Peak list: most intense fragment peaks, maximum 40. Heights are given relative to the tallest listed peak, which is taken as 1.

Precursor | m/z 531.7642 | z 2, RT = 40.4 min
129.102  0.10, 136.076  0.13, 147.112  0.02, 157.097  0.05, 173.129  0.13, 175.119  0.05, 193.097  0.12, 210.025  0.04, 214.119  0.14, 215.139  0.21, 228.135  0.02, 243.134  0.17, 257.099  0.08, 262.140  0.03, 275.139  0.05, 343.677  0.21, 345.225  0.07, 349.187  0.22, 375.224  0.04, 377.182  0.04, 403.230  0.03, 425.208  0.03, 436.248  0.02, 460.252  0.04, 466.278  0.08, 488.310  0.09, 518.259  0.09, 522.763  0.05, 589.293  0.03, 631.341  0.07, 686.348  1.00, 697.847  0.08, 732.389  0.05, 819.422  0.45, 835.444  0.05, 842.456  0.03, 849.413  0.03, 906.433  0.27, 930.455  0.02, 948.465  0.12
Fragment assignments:
* 129.102 = a2
* 136.076 = Y immonium
* 157.097 = b2
* 175.119 = y1
* 214.119 = b3
* 343.677 = y6^2+
* 345.225 = y3
* 349.187 = a4
* 377.182 = b4
* 425.208 = y7^2+
* 460.252 = y4
* 522.763 = parent-H2O^2+
* 589.293 = y5
* 686.348 = y6
* 849.413 = y7
* 906.433 = y8
Call: GVGYPEDIGR
Probability correct: 99%
Other contenders: none close
Monoisotopic mass: 1061.5142 Da
Intensity explained: 54%
From protein: Glutamine amidotransferase, class II (cbdbA1058, A0A916KMP8)
Probable second peptide in the scan: IESTIDIDR (2+), giving b2 243.134, y3 403.230, y4 518.259, y5 631.341, y6 732.389, y7 819.422, y8 948.465

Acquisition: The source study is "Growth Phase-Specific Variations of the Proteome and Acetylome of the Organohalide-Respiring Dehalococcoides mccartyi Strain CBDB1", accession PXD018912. Source organism: Dehalococcoides mccartyi CBDB1. Sample conditions: strain: CBDB1; material: cells; medium: carbonate-buffered synthetic medium with acetate, hydrogen and 1,2,3-trichlorobenzene. The digestion used trypsin.